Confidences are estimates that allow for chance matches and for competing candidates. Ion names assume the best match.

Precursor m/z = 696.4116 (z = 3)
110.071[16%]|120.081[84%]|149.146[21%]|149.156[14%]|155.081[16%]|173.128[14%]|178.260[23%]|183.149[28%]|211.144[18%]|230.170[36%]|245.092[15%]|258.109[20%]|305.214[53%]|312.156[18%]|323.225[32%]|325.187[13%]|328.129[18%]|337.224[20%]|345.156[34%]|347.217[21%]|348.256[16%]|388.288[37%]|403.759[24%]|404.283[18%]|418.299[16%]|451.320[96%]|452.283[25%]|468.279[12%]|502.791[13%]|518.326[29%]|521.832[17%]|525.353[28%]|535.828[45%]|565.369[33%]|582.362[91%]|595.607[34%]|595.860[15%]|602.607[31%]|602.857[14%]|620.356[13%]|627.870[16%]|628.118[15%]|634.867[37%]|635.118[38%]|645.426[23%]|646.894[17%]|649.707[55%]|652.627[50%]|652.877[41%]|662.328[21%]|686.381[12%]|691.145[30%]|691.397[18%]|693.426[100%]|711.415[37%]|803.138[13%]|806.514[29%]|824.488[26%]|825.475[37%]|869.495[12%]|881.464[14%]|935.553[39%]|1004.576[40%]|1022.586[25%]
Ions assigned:
mz,ion
120.081,imm. F
305.214,cleaved tag
451.320,y1
452.283,b1
565.369,b2
582.362,y2
693.426,b3
806.514,b4
824.488,y4
935.553,b5
1004.576,b6-H2O
1022.586,b6
Ranking:
  [TMTpro]-FLQLESLQELMK[TMTpro] (99%)
Formula: C83[13C]14H161N17[15N]4O26S | Calculated monoisotopic mass: 2086.1993 Da | Error: +6.5 ppm | Intensity explained: 34% | Protein: Golgi-specific brefeldin A-resistance guanine nucleotide exchange factor 1 (Gbf1, Q6DFZ1) | Protein positions: 1125-1136 | Species: Mus musculus | Residues the ladder does not order: L7-Q8, E9-L10

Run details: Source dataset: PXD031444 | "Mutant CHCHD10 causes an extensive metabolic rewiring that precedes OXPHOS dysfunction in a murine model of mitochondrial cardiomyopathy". This sample is of Mus musculus origin. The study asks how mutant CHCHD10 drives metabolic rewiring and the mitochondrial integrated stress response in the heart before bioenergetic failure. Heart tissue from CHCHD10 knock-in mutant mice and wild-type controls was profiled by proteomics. Sample conditions: material: heart. Peptides were produced with trypsin as the protease. Recorded with HCD fragmentation (instrument: Orbitrap Fusion Lumos).